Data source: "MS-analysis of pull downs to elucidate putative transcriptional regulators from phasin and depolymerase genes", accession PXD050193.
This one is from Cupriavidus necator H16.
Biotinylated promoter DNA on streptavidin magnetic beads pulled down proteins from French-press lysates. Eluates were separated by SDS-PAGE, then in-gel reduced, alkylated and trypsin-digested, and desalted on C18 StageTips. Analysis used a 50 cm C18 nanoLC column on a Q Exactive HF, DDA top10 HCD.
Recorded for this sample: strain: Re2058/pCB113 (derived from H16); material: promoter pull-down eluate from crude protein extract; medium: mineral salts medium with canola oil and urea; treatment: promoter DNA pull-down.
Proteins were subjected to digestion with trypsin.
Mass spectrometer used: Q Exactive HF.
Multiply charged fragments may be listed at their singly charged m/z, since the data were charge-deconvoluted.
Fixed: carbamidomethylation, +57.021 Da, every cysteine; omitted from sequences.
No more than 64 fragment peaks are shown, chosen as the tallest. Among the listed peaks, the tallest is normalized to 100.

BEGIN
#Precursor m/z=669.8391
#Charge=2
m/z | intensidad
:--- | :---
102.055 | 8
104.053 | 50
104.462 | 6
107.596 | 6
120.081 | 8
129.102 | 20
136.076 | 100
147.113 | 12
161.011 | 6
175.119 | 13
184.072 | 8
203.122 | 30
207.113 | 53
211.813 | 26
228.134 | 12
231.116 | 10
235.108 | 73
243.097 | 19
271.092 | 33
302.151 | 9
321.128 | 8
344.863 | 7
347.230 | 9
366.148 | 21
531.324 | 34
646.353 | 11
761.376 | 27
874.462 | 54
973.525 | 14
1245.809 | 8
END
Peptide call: YAMVIDDGVVTR
Confidence: 0.99
Alternatives: -
Theoretical neutral mass: 1337.6649 Da
Mass error: -1.0 ppm
Share of listed intensity explained: 72%
Precursor neutral mass: 1337.664 Da
Order taken from the database: Y1-A2, G8-T11
Peak assignments: 104.053 [immonium M]; 136.076 [immonium Y]; 175.119 [y1]; 203.122 [int(MV-CO)]; 207.113 [a2]; 231.116 [int(MV)]; 235.108 [b2]; 302.151 [int(AMV)]; 366.148 [b3]; 531.324 [y5]; 646.353 [y6]; 761.376 [y7]; 874.462 [y8]; 973.525 [y9]